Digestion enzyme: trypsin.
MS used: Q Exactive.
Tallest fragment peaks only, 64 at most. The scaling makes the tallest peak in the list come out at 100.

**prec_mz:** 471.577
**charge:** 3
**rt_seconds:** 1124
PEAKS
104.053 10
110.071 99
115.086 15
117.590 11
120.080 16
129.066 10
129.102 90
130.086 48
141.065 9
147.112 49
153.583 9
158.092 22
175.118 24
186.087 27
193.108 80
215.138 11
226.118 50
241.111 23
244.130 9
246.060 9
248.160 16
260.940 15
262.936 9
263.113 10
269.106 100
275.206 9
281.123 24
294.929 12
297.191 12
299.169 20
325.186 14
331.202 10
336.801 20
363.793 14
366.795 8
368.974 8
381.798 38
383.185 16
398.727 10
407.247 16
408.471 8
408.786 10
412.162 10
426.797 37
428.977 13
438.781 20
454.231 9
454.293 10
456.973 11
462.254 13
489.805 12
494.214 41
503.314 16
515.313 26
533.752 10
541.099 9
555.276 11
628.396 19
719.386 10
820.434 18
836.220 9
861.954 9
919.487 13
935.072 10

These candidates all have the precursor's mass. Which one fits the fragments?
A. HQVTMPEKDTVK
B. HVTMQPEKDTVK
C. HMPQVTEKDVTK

C. Tally of matched b and y ions: 4 for A, 4 for B and 8 for C.

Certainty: almost certain
Assignments: Imm-M (104.053); Imm-H (110.071); y1-H2O (129.102); y1-NH3 (130.086); y1 (147.112); a2 (241.111); y2 (248.160); b2 (269.106); PQV internal (325.186); y4 (462.254); b4 (494.214); b9++ (533.752); PQVTE internal (555.276); y6 (719.386); y7 (820.434)